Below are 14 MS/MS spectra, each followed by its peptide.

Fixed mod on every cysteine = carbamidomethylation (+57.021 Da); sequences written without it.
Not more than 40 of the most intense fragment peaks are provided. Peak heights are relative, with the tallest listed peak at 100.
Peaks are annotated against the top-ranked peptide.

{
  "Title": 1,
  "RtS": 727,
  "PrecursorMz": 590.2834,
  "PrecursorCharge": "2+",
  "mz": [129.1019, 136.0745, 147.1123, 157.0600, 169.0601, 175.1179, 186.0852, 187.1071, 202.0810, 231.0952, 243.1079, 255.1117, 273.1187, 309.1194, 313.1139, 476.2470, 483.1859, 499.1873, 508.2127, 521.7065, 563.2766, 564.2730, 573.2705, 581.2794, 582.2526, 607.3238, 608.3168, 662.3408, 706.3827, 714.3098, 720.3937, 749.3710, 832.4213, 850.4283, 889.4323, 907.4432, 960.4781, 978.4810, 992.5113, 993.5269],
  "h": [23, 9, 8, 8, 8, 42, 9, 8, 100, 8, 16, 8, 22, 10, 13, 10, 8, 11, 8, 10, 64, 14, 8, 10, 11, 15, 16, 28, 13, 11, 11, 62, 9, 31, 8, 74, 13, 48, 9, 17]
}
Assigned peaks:
175.1179 y1+ +R
476.2470 y4+ +SVD
563.2766 y5+ +S
662.3408 y6+ +V
749.3710 y7+ +S
850.4283 y8+ +T
907.4432 y9+ +G
978.4810 y10+ +A
202.0810 b2+ +SN
273.1187 b3+ +A
832.4213 y8-H2O+
889.4323 y9-H2O+
960.4781 y10-H2O+
255.1117 b3-H2O+
313.1139 b4-NH3+
581.2794 precursor-H2O++
186.0852 internal-NA
187.1071 internal-SV
243.1079 internal-NAG
Best match: SNAGTSVSSVDR
Posterior probability: 99%

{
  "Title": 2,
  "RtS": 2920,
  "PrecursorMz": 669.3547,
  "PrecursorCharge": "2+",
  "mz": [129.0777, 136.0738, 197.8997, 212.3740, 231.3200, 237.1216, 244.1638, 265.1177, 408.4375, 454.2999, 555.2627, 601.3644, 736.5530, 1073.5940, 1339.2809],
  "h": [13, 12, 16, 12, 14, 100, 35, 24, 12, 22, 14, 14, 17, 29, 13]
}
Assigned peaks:
244.1638 y2+ +PK
454.2999 y4+ +PI
601.3644 y5+ +F
1073.5940 y9+
265.1177 b2+ +TY
237.1216 a2+
136.0738 immonium Y
Best match: TYETEIFPIPK
Posterior probability: 90%

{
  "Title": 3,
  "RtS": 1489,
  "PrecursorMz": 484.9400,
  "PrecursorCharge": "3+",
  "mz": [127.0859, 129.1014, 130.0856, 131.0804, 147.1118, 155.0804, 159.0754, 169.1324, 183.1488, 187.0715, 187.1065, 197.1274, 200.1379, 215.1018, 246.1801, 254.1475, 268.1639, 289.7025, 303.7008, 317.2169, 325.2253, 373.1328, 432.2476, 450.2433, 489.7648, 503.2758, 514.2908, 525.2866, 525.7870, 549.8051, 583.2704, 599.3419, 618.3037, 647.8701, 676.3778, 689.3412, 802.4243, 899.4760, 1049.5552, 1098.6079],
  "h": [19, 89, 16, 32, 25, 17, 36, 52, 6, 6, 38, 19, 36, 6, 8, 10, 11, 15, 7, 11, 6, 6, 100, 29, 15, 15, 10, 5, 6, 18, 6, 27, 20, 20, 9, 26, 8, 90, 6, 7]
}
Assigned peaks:
147.1118 y1+ +K
246.1801 y2+ +V
317.2169 y3+ +A
432.2476 y4+ +D
503.2758 y5+ +A
618.3037 y6+ +D
689.3412 y7+ +A
802.4243 y8+ +L
899.4760 y9+ +P
450.2433 y9++
514.2908 y10++ +K
1098.6079 y11+ +A
549.8051 y11++
599.3419 y12++ +V
647.8701 y13++ +P
676.3778 y14++ +G
159.0754 b2+ +TG
129.1014 y1-H2O+
130.0856 y1-NH3+
131.0804 a2+
127.0859 internal-GP-CO
155.0804 internal-GP
169.1324 internal-PV-CO
187.0715 internal-AD
197.1274 internal-PV
200.1379 internal-AK
254.1475 internal-GPV
268.1639 internal-PVA
373.1328 internal-ADAD
583.2704 internal-PLADAD
Best match: TGPVAKPLADADAVK
Posterior probability: 99%

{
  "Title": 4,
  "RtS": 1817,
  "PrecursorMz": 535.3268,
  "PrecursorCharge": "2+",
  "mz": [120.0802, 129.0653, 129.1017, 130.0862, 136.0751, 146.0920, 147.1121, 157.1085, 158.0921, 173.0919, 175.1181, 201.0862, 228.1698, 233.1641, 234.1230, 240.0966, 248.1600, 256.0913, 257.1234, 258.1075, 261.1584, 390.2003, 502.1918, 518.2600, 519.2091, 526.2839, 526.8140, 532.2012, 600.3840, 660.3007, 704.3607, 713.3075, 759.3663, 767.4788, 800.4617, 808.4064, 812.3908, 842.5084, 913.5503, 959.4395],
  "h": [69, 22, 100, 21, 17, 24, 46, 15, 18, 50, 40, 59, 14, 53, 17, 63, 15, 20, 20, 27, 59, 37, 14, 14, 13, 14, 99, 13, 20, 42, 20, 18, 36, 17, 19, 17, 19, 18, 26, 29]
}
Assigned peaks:
175.1181 y1+ +R
600.3840 y6+
800.4617 y8+ +AE
913.5503 y9+ +L
767.4788 b7+
157.1085 y1-H2O+
158.0921 y1-NH3+
526.8140 precursor-NH3++
Best match: RLAELLAAGR
Posterior probability: 99%

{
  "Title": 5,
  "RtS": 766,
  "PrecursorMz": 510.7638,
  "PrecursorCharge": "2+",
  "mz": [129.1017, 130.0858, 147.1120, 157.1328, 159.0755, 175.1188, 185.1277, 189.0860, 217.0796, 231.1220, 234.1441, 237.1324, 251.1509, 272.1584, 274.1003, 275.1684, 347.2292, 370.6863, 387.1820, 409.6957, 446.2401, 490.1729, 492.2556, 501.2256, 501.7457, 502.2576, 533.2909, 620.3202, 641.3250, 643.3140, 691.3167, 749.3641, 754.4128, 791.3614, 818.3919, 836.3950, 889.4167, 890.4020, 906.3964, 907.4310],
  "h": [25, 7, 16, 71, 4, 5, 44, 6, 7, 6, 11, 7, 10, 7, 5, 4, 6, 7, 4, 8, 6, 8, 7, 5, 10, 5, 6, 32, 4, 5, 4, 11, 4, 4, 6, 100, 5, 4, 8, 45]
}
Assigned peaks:
147.1120 y1+ +K
234.1441 y2+ +S
347.2292 y3+ +I
533.2909 y5+ +GE
620.3202 y6+ +S
749.3641 y7+ +E
836.3950 y8+ +S
907.4310 y9+ +A
185.1277 b2+ +LA
272.1584 b3+ +S
129.1017 y1-H2O+
130.0858 y1-NH3+
818.3919 y8-H2O+
409.6957 y8-H2O++
889.4167 y9-H2O+
890.4020 y9-NH3+
157.1328 a2+
159.0755 internal-AS
189.0860 internal-SE-CO
217.0796 internal-SE
274.1003 internal-ESG
Best match: LASESGEISK
Posterior probability: 99%

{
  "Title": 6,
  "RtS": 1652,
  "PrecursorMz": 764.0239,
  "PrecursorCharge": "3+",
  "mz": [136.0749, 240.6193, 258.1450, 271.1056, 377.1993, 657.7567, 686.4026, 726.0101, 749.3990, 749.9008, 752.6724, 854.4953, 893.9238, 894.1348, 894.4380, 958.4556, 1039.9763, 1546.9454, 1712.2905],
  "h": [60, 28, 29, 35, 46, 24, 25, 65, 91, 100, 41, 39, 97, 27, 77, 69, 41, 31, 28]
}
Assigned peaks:
377.1993 y3+ +TEK
686.4026 y6+ +PVI
854.4953 y8+ +PA
749.3990 y14++
893.9238 y16++ +CE
958.4556 y17++ +E
1039.9763 y18++ +Y
726.0101 y19+++ +P
258.1450 y2-H2O+
136.0749 immonium Y
749.9008 y14++ 13C
Best match: NPYECEPSTSRDPAPVITEK
Posterior probability: 90%

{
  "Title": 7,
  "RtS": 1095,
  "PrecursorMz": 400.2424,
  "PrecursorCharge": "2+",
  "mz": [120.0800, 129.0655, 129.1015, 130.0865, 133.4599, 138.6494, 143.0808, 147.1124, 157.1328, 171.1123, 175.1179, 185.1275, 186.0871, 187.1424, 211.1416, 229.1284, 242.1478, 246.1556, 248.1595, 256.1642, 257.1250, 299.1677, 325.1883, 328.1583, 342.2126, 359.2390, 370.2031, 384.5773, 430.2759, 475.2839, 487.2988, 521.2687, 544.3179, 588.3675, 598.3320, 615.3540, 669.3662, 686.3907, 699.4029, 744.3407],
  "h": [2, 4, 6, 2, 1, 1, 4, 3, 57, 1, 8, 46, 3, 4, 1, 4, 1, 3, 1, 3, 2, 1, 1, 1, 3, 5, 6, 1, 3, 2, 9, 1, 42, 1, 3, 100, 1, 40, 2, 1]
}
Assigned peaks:
175.1179 y1+ +R
246.1556 y2+ +A
359.2390 y3+ +L
430.2759 y4+ +A
487.2988 y5+ +G
544.3179 y6+ +G
615.3540 y7+ +A
686.3907 y8+ +A
185.1275 b2+ +LA
256.1642 b3+ +A
370.2031 b5+ +GG
229.1284 y2-NH3+
342.2126 y3-NH3+
598.3320 y7-NH3+
669.3662 y8-NH3+
157.1328 a2+
129.0655 internal-AG
143.0808 internal-AA
186.0871 internal-AGG
242.1478 internal-GAL
257.1250 internal-AAGG
299.1677 internal-GGAL
Best match: LAAGGALAR
Posterior probability: 99%

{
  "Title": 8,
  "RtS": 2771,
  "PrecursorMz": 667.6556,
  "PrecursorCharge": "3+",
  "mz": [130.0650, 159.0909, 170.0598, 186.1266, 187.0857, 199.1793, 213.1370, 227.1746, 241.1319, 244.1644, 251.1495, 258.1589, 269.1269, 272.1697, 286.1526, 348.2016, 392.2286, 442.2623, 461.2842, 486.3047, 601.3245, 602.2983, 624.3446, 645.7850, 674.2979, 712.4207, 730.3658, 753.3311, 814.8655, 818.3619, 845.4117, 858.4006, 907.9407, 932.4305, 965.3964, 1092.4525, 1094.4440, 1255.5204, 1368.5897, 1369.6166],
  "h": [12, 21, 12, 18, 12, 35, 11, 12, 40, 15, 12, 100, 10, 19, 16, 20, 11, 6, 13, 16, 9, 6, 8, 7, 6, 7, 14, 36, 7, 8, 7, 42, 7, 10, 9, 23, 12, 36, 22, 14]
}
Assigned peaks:
272.1697 y2+ +PR
486.3047 y4+ +TI
601.3245 y5+ +D
730.3658 y6+ +E
932.4305 y8+ +SD
1092.4525 y9+ +C
1255.5204 y10+ +Y
1368.5897 y11+ +L
753.3311 y12++ +H
858.4006 y14++ +PL
907.9407 y15++ +V
286.1526 b2+ +WV
258.1589 a2+
251.1495 internal-LH
348.2016 internal-PLH
461.2842 internal-PLHL
624.3446 internal-PLHLY
159.0909 immonium W
Best match: WVPLHLYCSDEDTIPR
Posterior probability: 99%

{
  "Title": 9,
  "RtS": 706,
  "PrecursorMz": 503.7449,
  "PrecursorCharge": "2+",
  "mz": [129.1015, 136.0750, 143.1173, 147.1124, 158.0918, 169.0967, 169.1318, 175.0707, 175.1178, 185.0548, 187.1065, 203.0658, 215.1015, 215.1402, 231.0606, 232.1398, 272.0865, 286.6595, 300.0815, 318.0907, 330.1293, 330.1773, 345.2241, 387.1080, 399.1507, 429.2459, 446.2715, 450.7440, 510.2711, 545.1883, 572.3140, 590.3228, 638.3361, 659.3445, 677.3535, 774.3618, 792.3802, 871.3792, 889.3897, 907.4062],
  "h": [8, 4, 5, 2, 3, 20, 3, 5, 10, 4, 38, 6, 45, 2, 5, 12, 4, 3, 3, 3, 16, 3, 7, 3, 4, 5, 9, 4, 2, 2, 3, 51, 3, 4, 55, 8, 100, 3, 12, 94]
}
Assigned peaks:
175.1178 y1+ +R
232.1398 y2+ +G
345.2241 y3+ +I
446.2715 y4+ +T
590.3228 y6+ +SG
677.3535 y7+ +S
792.3802 y8+ +D
907.4062 y9+ +D
215.1015 b2+ +VD
330.1293 b3+ +D
158.0918 y1-NH3+
429.2459 y4-NH3+
572.3140 y6-H2O+
286.6595 y6-H2O++
659.3445 y7-H2O+
330.1773 y7-H2O++
889.3897 y9-H2O+
399.1507 b4-H2O+
187.1065 a2+
175.0707 internal-SS
185.0548 internal-DS-H2O
203.0658 internal-DS
231.0606 internal-DD
300.0815 internal-DDS-H2O
318.0907 internal-DDS
Best match: VDDSSGTIGR
Posterior probability: 99%

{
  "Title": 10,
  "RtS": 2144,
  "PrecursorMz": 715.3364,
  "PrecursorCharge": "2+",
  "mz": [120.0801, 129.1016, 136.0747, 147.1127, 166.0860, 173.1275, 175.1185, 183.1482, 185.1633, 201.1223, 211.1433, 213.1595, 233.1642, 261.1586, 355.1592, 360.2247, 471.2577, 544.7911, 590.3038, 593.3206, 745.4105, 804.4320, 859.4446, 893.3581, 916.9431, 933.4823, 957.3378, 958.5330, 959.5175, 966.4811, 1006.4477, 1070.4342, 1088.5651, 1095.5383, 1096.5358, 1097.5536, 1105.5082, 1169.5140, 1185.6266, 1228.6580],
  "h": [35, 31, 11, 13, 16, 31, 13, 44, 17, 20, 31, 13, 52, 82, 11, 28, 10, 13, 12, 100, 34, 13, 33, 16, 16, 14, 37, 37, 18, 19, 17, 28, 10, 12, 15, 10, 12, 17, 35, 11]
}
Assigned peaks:
147.1127 y1+ +K
1070.4342 y8+
1169.5140 y9+ +V
261.1586 b2+ +FL
360.2247 b3+ +V
129.1016 y1-H2O+
893.3581 y7-CH4SO+
1105.5082 y9-CH4SO+
233.1642 a2+
120.0801 immonium F
Best match: FLVICTM[+15.9949]CNQK
Posterior probability: 90%

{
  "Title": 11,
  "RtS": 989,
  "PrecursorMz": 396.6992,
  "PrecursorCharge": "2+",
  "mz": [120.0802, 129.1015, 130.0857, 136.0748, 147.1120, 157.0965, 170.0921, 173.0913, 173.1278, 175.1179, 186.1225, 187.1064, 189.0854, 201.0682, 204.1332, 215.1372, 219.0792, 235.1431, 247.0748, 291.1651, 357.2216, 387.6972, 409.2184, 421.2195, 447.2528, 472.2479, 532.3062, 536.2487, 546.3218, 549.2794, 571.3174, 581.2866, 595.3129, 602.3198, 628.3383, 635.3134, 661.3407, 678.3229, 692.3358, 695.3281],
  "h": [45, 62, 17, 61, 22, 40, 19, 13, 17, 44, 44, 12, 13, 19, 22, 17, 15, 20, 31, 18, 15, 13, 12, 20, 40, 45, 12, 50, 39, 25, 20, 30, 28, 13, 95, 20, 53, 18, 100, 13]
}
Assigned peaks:
147.1120 y1+ +K
291.1651 y3+ +GS
447.2528 y5+ +GV
546.3218 y6+ +V
661.3407 y7+ +D
247.0748 b2+ +MD
129.1015 y1-H2O+
130.0857 y1-NH3+
187.1064 y4-NH3++
219.0792 a2+
387.6972 precursor-H2O++
Best match: MDVGVGSK
Posterior probability: 98%

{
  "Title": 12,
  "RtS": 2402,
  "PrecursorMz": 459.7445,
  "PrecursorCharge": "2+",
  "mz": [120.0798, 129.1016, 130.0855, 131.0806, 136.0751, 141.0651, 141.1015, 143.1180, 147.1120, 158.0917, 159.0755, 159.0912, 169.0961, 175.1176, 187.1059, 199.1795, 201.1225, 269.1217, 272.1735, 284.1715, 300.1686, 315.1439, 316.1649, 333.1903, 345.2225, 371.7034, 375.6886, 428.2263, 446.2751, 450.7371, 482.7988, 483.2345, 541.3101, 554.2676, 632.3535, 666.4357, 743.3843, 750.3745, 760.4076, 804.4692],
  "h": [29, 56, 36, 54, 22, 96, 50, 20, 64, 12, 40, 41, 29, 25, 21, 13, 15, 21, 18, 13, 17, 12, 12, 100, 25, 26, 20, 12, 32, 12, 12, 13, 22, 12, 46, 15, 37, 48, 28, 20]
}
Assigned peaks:
147.1120 y1+ +K
333.1903 y2+ +W
446.2751 y3+ +I
632.3535 y4+ +W
760.4076 y5+ +Q
159.0755 b2+ +GT
129.1016 y1-H2O+
130.0855 y1-NH3+
316.1649 y2-NH3+
743.3843 y5-NH3+
141.0651 b2-H2O+
269.1217 b3-H2O+
131.0806 a2+
450.7371 precursor-H2O++
272.1735 internal-WI-CO
300.1686 internal-WI
315.1439 internal-QW
428.2263 internal-QWI
159.0912 immonium W
Best match: GTQWIWK
Posterior probability: 99%

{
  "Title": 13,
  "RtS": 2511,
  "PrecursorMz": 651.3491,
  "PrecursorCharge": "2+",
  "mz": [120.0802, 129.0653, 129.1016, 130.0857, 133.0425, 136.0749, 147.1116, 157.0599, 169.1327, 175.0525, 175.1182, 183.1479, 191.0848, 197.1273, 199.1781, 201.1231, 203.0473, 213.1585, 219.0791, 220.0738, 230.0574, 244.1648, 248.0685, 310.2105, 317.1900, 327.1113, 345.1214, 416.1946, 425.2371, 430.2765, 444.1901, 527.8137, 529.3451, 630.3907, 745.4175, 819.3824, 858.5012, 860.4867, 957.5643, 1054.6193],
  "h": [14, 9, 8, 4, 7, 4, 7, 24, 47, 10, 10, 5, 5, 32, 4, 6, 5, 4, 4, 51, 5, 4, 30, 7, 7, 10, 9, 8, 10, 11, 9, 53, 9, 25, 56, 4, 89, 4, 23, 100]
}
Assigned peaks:
175.1182 y1+ +R
317.1900 y3+ +AA
430.2765 y4+ +I
529.3451 y5+ +V
630.3907 y6+ +T
745.4175 y7+ +D
858.5012 y8+ +L
957.5643 y9+ +V
1054.6193 y10+ +P
527.8137 y10++
248.0685 b2+ +CS
345.1214 b3+ +P
444.1901 b4+ +V
230.0574 b2-H2O+
327.1113 b3-H2O+
133.0425 a1+
220.0738 a2+
416.1946 a4+
169.1327 internal-PV-CO
197.1273 internal-PV
201.1231 internal-TV
213.1585 internal-VL
310.2105 internal-PVL
425.2371 internal-PVLD
Best match: CSPVLDTVIAAR
Posterior probability: 99%

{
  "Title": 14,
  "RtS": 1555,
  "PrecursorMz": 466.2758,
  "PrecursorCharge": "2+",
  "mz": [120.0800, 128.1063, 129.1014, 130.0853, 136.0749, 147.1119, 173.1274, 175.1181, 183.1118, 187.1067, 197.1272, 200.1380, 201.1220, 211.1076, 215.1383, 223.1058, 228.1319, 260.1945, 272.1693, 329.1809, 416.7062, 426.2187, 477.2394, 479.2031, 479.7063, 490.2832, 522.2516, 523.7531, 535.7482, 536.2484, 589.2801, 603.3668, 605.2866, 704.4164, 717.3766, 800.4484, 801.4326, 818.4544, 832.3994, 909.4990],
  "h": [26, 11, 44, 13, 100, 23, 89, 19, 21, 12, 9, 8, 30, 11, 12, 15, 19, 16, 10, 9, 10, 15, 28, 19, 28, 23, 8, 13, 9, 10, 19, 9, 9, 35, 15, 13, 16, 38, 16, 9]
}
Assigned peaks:
147.1119 y1+ +K
260.1945 y2+ +I
490.2832 y4+ +TE
603.3668 y5+ +I
704.4164 y6+ +T
818.4544 y7+ +N
228.1319 b2+ +IN
329.1809 b3+ +T
129.1014 y1-H2O+
130.0853 y1-NH3+
800.4484 y7-H2O+
801.4326 y7-NH3+
211.1076 b2-NH3+
200.1380 a2+
Best match: INTITEIK
Posterior probability: 99%

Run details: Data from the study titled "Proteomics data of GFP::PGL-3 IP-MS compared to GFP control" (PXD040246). Sample from Caenorhabditis elegans. Conditions of this sample: material: embryos; treatment: heat stress (26 °C); extract: GFP-Trap immunoprecipitation. The digestion used trypsin. Spectra from Orbitrap Exploris 480, fragmentation method HCD.